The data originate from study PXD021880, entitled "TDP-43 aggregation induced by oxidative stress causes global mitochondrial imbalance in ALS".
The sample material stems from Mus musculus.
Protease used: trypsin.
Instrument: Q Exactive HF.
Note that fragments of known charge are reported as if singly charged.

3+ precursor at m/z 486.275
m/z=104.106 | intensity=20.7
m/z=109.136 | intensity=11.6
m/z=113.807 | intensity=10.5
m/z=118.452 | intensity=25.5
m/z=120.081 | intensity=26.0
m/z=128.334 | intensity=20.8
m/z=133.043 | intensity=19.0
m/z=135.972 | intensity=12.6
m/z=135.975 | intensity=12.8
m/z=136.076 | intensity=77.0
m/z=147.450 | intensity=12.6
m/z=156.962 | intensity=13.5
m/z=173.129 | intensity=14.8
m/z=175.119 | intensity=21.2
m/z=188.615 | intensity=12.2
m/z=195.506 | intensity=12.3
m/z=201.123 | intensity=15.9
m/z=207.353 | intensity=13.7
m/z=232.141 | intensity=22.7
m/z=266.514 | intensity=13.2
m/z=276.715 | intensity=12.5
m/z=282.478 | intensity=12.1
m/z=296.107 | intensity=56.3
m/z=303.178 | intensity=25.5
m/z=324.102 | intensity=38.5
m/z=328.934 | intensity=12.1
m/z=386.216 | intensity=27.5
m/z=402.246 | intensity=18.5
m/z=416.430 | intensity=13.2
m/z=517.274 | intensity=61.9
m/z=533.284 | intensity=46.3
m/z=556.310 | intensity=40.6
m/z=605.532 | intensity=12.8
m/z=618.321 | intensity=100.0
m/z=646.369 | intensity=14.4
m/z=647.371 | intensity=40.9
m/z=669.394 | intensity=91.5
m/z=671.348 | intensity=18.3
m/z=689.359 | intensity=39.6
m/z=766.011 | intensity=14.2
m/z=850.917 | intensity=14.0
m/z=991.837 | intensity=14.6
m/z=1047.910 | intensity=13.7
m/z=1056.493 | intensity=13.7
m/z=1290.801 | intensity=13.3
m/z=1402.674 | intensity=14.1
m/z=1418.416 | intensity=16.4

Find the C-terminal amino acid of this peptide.
The residue is arginine (R).

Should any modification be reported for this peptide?
No, there is none to report.

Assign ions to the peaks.
175.119 [y1 +R]; 232.141 [y2 +G]; 303.178 [y3 +A]; 402.246 [y4 +V]; 517.274 [y5 +D]; 618.321 [y6 +T]; 689.359 [y7 +A]; 556.310 [b6]; 669.394 [b7 +L]; 671.348 [y7-H2O]

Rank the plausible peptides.
AGAKDILVATDVAGR
Certainty: confident, 99%

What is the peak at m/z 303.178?
The peak at m/z 303.178 is y3: the last 3 residues (AGR), charge 1+.

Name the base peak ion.
m/z 618.321 is due to y6, that is, the last 6 residues (TDVAGR), charge 1+.

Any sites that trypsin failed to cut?
No cut occurred after K4, so the count is 1.

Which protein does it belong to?
Probable ATP-dependent RNA helicase DDX23 (Ddx23, D3Z0M9), residues 711 to 725.